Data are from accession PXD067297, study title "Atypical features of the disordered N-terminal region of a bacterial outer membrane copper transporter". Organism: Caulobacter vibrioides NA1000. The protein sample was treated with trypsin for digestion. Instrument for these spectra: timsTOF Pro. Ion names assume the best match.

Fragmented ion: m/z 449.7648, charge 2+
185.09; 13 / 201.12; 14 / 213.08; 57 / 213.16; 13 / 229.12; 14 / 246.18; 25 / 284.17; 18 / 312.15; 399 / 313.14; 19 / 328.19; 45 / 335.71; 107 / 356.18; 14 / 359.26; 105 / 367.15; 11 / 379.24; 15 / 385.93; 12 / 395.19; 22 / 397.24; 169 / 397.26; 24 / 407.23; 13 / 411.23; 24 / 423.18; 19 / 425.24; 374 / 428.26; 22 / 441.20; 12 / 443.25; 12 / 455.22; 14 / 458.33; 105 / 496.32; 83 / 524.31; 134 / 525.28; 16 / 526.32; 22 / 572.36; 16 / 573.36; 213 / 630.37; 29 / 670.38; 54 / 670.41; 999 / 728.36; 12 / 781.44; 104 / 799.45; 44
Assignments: y2 +VK = 246.18, y3 +L = 359.26, y4 +V = 458.33, y5 +D = 573.36, y6 +P = 670.41, y6++ = 335.71, y7 +E = 799.45, b2 +VE = 229.12, b4 +PD = 441.20, y7-H2O = 781.44, b4-H2O = 423.18, a2 = 201.12, PD-CO internal = 185.09, PD internal = 213.08, PDV internal = 312.15, DVL internal = 328.19, PDVL internal = 425.24, PDVLV internal = 524.31
Top hit: VEPDVLVK
Confidence: 99%
Modified residues: none; Precursor error: -2.3 ppm; Share of listed intensity explained: 81%; Bond coverage: 6 of 7; Protein: DNA polymerase III subunit gamma/tau (dnaX, A0A0H3C6E2); Residues: 235-242; Organism: Caulobacter vibrioides